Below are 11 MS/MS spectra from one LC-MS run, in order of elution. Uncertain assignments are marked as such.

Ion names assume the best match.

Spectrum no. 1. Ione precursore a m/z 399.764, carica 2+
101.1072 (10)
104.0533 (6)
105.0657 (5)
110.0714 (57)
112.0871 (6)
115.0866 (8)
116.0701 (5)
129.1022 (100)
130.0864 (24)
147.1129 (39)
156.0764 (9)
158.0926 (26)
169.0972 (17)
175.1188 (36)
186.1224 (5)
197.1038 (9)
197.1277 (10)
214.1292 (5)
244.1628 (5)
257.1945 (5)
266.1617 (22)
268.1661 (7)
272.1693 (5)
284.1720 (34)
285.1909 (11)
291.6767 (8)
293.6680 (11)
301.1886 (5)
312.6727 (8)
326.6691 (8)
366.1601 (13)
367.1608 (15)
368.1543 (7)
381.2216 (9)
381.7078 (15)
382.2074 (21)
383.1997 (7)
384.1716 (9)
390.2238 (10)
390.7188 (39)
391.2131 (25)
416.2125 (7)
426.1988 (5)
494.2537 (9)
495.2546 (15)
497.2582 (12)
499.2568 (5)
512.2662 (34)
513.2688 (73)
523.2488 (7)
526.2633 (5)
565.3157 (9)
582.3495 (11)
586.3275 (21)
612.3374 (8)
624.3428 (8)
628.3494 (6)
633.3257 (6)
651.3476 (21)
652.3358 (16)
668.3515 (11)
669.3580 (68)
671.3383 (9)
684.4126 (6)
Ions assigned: -
Peptide call: not identified
Precursor neutral mass: 797.513 Da

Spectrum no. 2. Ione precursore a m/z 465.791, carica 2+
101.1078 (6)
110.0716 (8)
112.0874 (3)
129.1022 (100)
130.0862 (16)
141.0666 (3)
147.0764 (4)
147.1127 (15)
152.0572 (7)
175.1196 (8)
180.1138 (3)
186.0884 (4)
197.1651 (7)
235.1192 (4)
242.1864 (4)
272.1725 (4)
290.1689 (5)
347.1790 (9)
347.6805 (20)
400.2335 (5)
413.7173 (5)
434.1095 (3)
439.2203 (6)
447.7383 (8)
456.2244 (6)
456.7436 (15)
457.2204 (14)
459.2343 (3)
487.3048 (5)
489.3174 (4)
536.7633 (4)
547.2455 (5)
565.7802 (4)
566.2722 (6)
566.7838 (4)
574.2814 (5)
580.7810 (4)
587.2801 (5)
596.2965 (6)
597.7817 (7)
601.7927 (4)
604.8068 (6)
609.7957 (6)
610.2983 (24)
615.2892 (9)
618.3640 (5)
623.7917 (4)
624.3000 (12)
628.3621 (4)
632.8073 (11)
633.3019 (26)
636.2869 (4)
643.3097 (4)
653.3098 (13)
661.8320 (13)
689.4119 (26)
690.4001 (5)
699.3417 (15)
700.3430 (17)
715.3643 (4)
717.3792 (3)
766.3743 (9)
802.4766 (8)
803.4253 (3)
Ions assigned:
175.1196  y1
489.3174  y4
618.3640  y5
802.4766  y7
242.1864  b2
101.1078  a1
112.0874  Imm-R-17
Peptide call: KIAEKVSR
Certainty: more likely than not
Other candidates: none
Precursor neutral mass: 929.567 Da

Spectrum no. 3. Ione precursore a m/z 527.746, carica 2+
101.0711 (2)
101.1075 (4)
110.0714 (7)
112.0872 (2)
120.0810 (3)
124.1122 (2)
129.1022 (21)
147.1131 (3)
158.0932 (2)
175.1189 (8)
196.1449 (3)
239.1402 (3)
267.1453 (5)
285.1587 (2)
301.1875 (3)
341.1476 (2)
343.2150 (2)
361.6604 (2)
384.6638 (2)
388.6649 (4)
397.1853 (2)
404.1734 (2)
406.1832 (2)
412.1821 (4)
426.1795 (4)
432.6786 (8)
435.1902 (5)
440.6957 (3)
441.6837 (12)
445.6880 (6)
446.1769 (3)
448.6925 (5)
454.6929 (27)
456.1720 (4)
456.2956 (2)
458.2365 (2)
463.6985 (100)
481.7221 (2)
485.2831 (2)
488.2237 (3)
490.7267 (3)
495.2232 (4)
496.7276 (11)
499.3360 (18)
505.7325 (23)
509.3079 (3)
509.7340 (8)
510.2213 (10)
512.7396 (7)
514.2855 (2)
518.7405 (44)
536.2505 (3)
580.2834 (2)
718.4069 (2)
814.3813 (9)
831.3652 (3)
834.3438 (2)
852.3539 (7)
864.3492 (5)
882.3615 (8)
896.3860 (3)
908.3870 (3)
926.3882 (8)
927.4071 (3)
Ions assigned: -
Peptide call: no confident match
Precursor neutral mass: 1053.477 Da

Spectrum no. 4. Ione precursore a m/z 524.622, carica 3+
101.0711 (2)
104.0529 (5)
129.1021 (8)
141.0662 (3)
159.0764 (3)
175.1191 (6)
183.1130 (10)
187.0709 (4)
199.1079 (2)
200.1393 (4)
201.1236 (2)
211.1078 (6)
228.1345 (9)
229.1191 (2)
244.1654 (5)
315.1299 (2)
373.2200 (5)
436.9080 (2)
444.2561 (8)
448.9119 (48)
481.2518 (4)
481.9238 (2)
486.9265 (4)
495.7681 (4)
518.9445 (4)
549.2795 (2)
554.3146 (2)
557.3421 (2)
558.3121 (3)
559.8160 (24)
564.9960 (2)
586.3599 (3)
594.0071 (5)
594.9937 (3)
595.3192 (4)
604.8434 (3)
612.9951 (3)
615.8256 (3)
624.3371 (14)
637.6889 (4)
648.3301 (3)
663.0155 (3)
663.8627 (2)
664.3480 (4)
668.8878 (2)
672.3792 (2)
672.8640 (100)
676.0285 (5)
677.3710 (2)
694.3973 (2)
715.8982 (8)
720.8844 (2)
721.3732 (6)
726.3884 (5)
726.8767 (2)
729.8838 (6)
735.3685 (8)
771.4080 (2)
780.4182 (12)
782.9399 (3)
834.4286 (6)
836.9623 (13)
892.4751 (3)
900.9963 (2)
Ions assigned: -
Peptide call: unidentified
Precursor neutral mass: 1570.844 Da

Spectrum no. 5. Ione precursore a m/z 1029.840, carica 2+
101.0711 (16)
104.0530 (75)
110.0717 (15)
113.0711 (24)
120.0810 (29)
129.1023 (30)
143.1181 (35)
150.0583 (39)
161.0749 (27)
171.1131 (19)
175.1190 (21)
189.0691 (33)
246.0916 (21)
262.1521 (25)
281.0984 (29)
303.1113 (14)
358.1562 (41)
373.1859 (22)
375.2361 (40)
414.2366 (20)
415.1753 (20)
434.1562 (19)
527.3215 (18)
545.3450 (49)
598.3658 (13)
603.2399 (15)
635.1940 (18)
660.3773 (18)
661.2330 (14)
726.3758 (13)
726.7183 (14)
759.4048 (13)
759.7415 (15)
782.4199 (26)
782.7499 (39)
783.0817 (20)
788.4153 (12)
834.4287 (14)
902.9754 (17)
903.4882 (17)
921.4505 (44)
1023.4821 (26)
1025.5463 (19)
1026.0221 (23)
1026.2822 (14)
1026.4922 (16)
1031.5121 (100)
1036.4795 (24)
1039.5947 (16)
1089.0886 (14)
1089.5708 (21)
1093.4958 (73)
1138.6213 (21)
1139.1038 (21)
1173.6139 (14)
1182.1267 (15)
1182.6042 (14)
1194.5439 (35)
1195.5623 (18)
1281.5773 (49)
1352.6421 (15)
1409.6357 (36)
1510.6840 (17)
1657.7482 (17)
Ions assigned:
150.0583  y1
281.0984  y2
635.1940  b8-18
104.0530  Imm-M
Peptide call: SCSCGSGASDMGGMGGMGGMGMM
Certainty: about even
Other candidates: none
Precursor neutral mass: 2057.665 Da

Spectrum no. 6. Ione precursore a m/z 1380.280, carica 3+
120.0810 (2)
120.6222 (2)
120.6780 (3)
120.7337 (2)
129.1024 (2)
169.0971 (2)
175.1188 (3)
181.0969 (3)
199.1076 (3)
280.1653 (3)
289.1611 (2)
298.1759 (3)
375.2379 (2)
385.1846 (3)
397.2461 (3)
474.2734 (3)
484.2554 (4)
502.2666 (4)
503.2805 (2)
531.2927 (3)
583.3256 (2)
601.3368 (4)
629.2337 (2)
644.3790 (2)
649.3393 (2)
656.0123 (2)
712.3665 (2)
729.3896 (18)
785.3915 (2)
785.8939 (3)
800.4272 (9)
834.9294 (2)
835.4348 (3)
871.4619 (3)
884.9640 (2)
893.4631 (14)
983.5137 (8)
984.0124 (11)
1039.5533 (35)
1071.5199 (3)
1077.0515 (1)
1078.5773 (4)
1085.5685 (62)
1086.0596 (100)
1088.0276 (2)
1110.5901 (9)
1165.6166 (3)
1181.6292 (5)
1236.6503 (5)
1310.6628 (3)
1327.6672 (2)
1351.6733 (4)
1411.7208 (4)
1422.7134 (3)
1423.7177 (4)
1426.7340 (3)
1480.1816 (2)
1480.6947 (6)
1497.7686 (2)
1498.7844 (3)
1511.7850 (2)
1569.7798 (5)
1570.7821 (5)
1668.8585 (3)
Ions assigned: -
Peptide call: unknown
Precursor neutral mass: 4137.818 Da

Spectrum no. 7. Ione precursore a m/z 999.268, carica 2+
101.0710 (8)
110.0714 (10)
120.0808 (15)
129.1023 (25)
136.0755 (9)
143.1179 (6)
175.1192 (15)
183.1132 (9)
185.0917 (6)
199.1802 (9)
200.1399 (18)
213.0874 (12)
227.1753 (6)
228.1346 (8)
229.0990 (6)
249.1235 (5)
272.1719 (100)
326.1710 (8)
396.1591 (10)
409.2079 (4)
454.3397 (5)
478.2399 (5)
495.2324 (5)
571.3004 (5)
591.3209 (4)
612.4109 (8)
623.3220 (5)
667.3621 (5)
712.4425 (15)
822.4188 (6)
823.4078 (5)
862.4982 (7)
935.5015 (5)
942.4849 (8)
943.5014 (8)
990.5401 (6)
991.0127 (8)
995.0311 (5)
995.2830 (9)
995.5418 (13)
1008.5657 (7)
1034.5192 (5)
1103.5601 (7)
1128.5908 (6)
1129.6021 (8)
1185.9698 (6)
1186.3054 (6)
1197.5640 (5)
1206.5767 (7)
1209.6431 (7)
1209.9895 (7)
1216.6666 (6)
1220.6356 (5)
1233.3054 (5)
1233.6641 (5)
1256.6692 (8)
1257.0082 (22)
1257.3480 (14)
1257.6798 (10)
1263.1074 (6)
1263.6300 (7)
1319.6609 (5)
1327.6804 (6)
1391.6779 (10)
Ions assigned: -
Peptide call: unknown
Precursor neutral mass: 1996.521 Da

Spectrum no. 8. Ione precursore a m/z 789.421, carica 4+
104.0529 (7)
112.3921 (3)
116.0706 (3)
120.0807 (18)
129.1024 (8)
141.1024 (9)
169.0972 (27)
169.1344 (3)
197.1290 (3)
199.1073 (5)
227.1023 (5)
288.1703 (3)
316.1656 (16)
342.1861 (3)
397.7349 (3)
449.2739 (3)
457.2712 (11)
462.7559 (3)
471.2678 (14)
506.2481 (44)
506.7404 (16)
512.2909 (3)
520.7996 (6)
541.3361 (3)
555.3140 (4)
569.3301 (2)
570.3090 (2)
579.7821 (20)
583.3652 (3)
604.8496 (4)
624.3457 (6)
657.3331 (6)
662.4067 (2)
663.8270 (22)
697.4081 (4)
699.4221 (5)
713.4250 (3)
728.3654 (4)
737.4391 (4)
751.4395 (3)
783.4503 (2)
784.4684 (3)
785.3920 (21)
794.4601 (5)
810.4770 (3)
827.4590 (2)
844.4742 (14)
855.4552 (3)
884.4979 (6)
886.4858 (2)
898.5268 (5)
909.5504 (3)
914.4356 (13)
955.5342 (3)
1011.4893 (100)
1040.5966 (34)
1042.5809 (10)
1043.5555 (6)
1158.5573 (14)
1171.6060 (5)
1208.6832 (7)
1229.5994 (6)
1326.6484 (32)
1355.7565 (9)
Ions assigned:
713.4250  y5
827.4590  y6
886.4858  y14^2
1326.6484  b12
663.8270  b12^2
1040.5966  y17-18^2
104.0529  Imm-M
120.0807  Imm-F
Peptide call: M(ox)YGELAAASFLRGEGFSVLRRNWRPVR
Certainty: less likely
Other candidates: none
Precursor neutral mass: 3153.655 Da
Likely co-fragmented peptide: MPIKINFPVPAFPEGASFFTR [z=3] - b3 342.1861, b5 583.3652, y5 657.3331, b6 697.4081, y6 728.3654, y7 785.3920, b7 844.4742, y8 914.4356, y9 1011.4893, y10 1158.5573, b11 1208.6832, b12 1355.7565

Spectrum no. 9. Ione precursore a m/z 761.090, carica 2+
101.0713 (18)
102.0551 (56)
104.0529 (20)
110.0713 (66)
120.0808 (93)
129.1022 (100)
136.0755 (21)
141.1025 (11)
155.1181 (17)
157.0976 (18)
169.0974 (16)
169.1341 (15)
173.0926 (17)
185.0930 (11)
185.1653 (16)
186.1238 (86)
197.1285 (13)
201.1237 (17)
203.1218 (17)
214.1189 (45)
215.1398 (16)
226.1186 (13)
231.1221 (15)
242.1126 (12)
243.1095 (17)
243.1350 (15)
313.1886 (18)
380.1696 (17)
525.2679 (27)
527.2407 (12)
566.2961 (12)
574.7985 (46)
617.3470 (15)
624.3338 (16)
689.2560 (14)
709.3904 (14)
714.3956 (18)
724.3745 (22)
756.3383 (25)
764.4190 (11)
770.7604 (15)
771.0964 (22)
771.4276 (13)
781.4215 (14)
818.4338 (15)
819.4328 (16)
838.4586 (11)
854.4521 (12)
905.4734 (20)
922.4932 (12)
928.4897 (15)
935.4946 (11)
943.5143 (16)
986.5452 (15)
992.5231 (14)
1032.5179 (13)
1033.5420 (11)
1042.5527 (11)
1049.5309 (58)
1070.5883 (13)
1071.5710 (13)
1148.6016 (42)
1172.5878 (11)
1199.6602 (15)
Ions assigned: -
Peptide call: unidentified
Precursor neutral mass: 1520.165 Da

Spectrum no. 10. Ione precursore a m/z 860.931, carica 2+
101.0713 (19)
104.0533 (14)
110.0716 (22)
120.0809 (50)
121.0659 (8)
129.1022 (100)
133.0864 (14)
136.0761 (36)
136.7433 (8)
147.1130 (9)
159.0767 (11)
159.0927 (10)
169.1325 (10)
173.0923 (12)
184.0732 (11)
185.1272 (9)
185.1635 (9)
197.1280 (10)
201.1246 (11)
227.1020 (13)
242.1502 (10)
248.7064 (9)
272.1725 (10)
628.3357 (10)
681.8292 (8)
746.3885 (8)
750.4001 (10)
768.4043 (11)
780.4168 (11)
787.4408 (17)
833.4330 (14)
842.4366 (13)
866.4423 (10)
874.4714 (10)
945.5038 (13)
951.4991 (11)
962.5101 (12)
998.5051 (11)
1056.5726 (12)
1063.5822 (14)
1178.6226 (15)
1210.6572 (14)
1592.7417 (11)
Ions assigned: -
Peptide call: no reliable match
Precursor neutral mass: 1719.847 Da

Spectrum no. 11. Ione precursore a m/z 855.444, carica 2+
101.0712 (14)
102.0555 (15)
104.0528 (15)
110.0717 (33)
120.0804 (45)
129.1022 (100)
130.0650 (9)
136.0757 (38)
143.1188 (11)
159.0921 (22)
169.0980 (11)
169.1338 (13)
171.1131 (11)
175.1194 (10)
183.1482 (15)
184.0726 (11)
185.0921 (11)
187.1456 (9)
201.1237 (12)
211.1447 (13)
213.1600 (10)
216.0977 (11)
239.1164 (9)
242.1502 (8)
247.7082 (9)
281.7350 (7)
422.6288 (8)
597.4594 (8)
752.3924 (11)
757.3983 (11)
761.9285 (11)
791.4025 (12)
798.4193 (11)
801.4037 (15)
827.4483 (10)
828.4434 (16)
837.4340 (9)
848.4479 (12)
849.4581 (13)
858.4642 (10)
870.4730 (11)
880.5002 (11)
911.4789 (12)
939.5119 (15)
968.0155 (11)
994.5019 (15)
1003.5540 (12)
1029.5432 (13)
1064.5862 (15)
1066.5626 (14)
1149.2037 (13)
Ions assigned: -
Peptide call: no reliable match
Precursor neutral mass: 1708.873 Da

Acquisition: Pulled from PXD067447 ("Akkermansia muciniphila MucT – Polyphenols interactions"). The sample originates from Akkermansia muciniphila ATCC BAA-835. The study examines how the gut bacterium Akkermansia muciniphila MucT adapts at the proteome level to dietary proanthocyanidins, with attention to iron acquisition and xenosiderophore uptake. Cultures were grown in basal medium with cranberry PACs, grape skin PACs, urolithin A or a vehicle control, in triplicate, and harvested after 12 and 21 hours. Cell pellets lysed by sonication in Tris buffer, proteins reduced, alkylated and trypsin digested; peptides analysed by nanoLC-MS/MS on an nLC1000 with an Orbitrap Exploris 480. The protease used was trypsin. Mass spectrometer: Orbitrap Exploris 480. Fragmentation method: HCD.